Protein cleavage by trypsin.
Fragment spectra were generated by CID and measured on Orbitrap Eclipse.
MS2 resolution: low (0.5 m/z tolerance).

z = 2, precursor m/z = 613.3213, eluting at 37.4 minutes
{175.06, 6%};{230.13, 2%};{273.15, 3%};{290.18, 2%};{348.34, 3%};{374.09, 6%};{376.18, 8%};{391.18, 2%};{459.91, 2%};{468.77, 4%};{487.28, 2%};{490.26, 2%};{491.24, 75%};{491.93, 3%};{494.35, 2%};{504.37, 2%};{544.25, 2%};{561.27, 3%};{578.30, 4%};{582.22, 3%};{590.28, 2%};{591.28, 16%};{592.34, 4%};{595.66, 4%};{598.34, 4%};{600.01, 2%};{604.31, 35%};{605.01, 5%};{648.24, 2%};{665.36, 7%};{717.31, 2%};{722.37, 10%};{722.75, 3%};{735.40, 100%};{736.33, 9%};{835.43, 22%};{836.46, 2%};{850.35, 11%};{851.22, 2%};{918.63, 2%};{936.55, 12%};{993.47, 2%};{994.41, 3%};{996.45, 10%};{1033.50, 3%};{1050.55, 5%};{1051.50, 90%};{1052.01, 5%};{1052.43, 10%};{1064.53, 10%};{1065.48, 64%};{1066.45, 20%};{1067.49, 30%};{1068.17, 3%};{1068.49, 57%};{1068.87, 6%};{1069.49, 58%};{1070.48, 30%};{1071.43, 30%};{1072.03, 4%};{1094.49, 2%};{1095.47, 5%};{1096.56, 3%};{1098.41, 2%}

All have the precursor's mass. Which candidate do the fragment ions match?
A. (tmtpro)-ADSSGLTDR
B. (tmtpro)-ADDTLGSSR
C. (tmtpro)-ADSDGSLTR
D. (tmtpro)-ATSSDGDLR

A, that is, (tmtpro)-ADSSGLTDR. Matched fragment ions of the b and y series: 16 for A, 6 for B, 8 for C and 5 for D.

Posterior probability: 99%
Ion assignments:
  175.06 y1
  273.15 y2-NH3
  290.18 y2
  348.34 a1
  374.09 y3-NH3
  376.18 b1
  391.18 y3
  487.28 y4-NH3
  491.24 b2
  544.25 y5-NH3
  561.27 y5
  578.30 b3
  604.31 precursor-H2O 2+
  648.24 y6
  665.36 b4
  717.31 y7-H2O
  722.37 b5
  735.40 y7
  736.33 y7 13C
  835.43 b6
  836.46 b6 13C
  850.35 y8
  851.22 y8 13C
  936.55 b7
  1033.50 b8-H2O
  1051.50 b8